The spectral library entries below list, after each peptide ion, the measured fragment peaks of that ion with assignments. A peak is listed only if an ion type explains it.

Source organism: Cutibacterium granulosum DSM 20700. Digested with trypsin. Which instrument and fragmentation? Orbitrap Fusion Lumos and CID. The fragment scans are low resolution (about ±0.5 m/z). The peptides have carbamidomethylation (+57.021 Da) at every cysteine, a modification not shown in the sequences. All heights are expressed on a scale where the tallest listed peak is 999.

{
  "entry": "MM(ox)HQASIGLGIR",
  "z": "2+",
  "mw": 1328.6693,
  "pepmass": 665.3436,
  "m_z": [345.2, 416.1, 458.3, 515.4, 516.3, 526.5, 544.3, 545.2, 615.4, 628.4, 656.6, 715.5, 716.5, 786.5, 787.6, 797.4, 815.4, 914.6, 915.6, 985.5, 1051.7, 1052.7],
  "int": [169, 107, 75, 325, 81, 999, 284, 73, 214, 142, 256, 275, 115, 517, 208, 66, 123, 280, 128, 122, 278, 154],
  "assignment": ["y3", "b3", "y4", "y5", "y5 M+1", "y10^2", "b4", "b4 M+1", "b5", "y6", "parent-18^2", "y7", "y7 M+1", "y8", "y8 M+1", "b7-18", "b7", "y9", "y9 M+1", "b9", "y10", "y10 M+1"]
}
Match confidence: probable, 95%

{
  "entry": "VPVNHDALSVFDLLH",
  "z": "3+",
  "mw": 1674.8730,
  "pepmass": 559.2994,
  "m_z": [367.4, 372.4, 382.2, 423.9, 458.4, 467.4, 497.3, 498.3, 508.0, 516.9, 590.5, 644.4, 645.4, 733.4, 743.4, 744.5, 830.5, 831.5, 846.5, 915.5, 933.6, 934.5],
  "int": [55, 95, 65, 131, 198, 254, 230, 75, 155, 146, 62, 999, 364, 80, 182, 63, 308, 143, 112, 59, 189, 89],
  "assignment": ["b7^2", "y6^2", "y3", "b8^2", "b9-18^2", "b9^2", "y4", "y4 M+1", "y9^2 or b10-18^2", "b10^2", "b11^2", "y5", "y5 M+1", "b7", "y6", "y6 M+1", "y7", "y7 M+1", "b8", "b9-18", "b9", "b9 M+1"]
}
Match confidence: confident, 99%

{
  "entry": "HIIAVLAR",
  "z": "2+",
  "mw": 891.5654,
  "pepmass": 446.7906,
  "m_z": [223.2, 251.1, 346.2, 359.3, 364.3, 365.2, 435.2, 438.0, 458.3, 529.4, 530.4, 534.3, 642.5, 643.4, 755.6, 756.6],
  "int": [370, 499, 57, 34, 74, 15, 28, 41, 43, 157, 38, 23, 999, 232, 127, 65],
  "assignment": ["a2", "b2", "b3-18", "y3", "b3", "b3 M+1", "b4", "parent-18^2", "y4", "y5", "y5 M+1", "b5", "y6", "y6 M+1", "y7", "y7 M+1"]
}
Match confidence: confident, 99%